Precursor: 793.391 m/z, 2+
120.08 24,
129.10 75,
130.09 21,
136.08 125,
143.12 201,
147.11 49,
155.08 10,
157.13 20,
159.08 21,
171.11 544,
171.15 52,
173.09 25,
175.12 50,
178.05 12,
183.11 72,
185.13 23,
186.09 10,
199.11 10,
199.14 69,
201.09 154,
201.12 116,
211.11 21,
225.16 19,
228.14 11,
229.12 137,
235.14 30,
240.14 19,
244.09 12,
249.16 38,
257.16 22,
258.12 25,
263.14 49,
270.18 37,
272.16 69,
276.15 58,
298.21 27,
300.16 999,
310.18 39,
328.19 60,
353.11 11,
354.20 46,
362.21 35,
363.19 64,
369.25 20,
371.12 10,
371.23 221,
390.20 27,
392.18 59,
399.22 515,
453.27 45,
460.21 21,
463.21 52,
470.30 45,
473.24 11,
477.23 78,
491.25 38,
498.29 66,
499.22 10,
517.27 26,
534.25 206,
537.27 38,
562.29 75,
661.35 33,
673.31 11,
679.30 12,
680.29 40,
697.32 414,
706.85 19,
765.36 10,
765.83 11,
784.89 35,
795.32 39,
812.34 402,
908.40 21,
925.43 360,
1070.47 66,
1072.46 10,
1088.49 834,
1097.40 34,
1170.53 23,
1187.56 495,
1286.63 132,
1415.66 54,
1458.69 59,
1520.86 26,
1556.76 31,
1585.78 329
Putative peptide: VAEVVYIDYGNSEK
Certainty: firm, 99%
Competing matches: none in contention
Modified residues: none | Formula: C71H108N16O25 | Theoretical neutral mass: 1584.7672 Da | Matched intensity: 87% | Bond coverage: 12 of 13 | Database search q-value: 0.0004 | Protein's organism: Sordaria macrospora | Measured neutral mass: 1584.767 Da
Interpreted peaks: 129.10 y1-H2O, 130.09 y1-NH3, 136.08 Imm-Y, 143.12 a2, 147.11 y1, 171.11 b2, 171.15 int. VV-CO, 173.09 int. AE-CO, 199.14 int. VV, 201.09 int. AE, 201.12 int. EV-CO, 211.11 int. EV-H2O, 229.12 int. EV, 235.14 int. VY-CO, 263.14 int. VY, 272.16 a3, 276.15 y2, 300.16 b3, 310.18 int. EVV-H2O, 328.19 int. EVV, 362.21 int. VVY, 363.19 y3, 371.23 a4, 392.18 int. YID, 399.22 b4, 460.21 y4-NH3, 463.21 y8^2, 470.30 a5, 477.23 y4, 491.25 int. EVVY, 498.29 b5, 534.25 y5, 661.35 b6, 679.30 y6-H2O, 680.29 y6-NH3, 697.32 y6, 795.32 y7-NH3, 812.34 y7, 908.40 y8-NH3, 925.43 y8, 1070.47 y9-H2O, 1088.49 y9, 1170.53 y10-NH3, 1187.56 y10, 1286.63 y11, 1585.78 precursor

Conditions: The sample is from Sordaria macrospora. Peptides were generated by digestion with trypsin. Data acquired on Q Exactive HF. Multiply charged fragments may be listed at their singly charged m/z, since the data were charge-deconvoluted.